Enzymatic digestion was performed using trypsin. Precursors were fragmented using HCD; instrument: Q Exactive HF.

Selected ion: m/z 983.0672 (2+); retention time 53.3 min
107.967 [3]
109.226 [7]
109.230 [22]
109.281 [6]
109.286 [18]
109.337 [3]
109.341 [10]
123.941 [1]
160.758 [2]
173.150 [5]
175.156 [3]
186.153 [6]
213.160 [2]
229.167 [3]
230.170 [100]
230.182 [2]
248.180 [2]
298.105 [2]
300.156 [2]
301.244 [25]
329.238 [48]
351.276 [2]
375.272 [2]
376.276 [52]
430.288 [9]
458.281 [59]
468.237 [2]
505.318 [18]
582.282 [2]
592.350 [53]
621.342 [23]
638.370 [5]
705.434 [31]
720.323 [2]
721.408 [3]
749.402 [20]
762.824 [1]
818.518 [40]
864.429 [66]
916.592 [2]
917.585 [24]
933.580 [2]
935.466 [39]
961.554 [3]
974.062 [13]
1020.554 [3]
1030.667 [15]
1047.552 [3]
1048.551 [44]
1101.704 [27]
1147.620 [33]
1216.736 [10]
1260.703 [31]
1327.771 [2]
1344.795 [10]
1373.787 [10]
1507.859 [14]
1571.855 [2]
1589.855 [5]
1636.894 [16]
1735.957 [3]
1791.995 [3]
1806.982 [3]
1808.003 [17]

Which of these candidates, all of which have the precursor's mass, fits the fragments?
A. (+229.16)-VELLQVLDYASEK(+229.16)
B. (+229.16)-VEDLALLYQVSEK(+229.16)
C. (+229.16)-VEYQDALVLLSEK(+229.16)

Option C. Matched b and y ions: 9 for A, 9 for B and 23 for C.

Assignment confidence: confident
Annotated peaks: 376.276: y1+ | 505.318: y2+ | 592.350: y3+ | 705.434: y4+ | 818.518: y5+ | 917.585: y6+ | 1030.667: y7+ | 1101.704: y8+ | 1216.736: y9+ | 1344.795: y10+ | 1507.859: y11+ | 1636.894: y12+ | 329.238: b1+ | 458.281: b2+ | 621.342: b3+ | 749.402: b4+ | 864.429: b5+ | 935.466: b6+ | 1048.551: b7+ | 1147.620: b8+ | 1260.703: b9+ | 1373.787: b10+ | 1589.855: b12+ | 1327.771: y10-NH3+ | 1571.855: b12-H2O+ | 301.244: a1+ | 430.288: a2+ | 721.408: a4+ | 1020.554: a7+ | 974.062: parent-H2O++ | 213.160: internal-LV | 300.156: internal-DAL | 230.170: intact tag